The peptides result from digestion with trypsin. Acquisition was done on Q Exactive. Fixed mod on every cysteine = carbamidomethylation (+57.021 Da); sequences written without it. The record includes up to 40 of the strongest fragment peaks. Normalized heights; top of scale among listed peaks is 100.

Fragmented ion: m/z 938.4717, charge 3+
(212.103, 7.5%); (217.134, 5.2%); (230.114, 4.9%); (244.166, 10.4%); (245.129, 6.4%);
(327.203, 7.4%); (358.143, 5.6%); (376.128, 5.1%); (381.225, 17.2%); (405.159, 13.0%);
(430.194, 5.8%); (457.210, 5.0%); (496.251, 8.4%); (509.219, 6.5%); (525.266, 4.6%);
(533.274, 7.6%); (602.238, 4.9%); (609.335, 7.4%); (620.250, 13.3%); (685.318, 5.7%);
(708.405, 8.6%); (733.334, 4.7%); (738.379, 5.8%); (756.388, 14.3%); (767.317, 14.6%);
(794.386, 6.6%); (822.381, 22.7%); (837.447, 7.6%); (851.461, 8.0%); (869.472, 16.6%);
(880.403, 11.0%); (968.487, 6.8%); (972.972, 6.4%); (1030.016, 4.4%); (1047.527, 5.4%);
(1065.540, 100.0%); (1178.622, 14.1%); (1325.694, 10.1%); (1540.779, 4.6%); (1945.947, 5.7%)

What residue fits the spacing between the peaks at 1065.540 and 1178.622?
The distance between the peaks is 113.082, which fits the residue mass of leucine or isoleucine (L/I), 113.084.

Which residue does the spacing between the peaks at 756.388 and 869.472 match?
Gap: 113.084 | Match: leucine or isoleucine (L/I) | Residue mass: 113.084

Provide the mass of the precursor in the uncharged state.
It comes to 2812.393 Da, via (m/z − 1.00728) × 3.

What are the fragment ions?
212.103 is b3-H2O; 217.134 is PF-CO internal; 230.114 is b3; 244.166 is y2; 245.129 is PF internal; 327.203 is LNV internal; 358.143 is PME internal; 376.128 is CSQ internal; 381.225 is y3; 405.159 is PFC internal; 430.194 is b5; 457.210 is PMEV internal; 496.251 is y4; 525.266 is b6-H2O; 533.274 is y9++; 609.335 is y5; 620.250 is PFCSQ internal; 685.318 is PMEVID internal; 708.405 is y6; 738.379 is b8-H2O; 756.388 is b8; 767.317 is PFCSQF internal; 837.447 is y7; 851.461 is b9-H2O; 869.472 is b9; 968.487 is y8; 972.972 is y16++; 1047.527 is y9-H2O; 1065.540 is y9; 1178.622 is y10; 1325.694 is y11; 1540.779 is y13

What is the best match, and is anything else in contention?
ATGAELNVLPFCSQFIPMEVIDHPK, probability 99%

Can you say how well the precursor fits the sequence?
m/z (calc) = 938.4715; error = +0.2 ppm.

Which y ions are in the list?
y2, y3, y4, y5, y6, y7, y8, y9, y10, y11, y13 and y16.

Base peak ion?
Peak m/z 1065.540 -> y9: the last 9 residues (PMEVIDHPK), charge 1+.

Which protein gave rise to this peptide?
Aldehyde dehydrogenase 1 family member L1 (ALDH1L1, A0A671UEE5), residues 95 to 119.